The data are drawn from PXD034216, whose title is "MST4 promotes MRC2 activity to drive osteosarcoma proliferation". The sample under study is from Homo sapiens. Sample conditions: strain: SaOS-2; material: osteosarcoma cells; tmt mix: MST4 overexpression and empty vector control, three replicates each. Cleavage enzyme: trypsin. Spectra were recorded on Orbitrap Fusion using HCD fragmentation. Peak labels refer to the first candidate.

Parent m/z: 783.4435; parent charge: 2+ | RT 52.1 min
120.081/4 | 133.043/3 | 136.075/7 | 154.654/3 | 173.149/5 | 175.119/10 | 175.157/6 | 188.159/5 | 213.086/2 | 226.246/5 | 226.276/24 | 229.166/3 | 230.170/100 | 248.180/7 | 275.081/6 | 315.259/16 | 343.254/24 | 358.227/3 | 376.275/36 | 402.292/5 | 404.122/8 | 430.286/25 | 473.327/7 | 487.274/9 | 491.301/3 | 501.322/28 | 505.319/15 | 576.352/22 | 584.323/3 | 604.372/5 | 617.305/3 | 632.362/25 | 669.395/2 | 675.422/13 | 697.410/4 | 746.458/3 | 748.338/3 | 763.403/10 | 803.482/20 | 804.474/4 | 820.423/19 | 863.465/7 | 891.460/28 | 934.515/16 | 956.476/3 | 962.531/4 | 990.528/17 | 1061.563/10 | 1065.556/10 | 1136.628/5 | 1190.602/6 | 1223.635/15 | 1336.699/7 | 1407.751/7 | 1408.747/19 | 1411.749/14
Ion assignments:
- intact tag, 230.170
- a1, 315.259
- b1, 343.254
- y1, 376.275
- a2, 402.292
- b2, 430.286
- a3, 473.327
- b3, 501.322
- y2, 505.319
- y3, 576.352
- b4, 632.362
- y4, 675.422
- y5, 746.458
- b5, 763.403
- y6, 803.482
- b6, 820.423
- a7, 863.465
- b7, 891.460
- y7, 934.515
- a8, 962.531
- b8, 990.528
- b9, 1061.563
- y8, 1065.556
- b10, 1190.602
- y10, 1223.635
Candidates, best first: {"(tmt)-LSAMMGAVAEK(tmt)": 0.99}
Elemental formula: C62[13C]8H122N14[15N]2O19S2 | Theoretical neutral mass: 1564.8723 Da | Matched intensity: 71% | Cleavages seen: 10 of 10 | Source protein: N(6)-adenosine-methyltransferase catalytic subunit METTL3 (METTL3, Q86U44) | Residues: 153-163 | Species: Homo sapiens | Precursor neutral mass: 1564.872 Da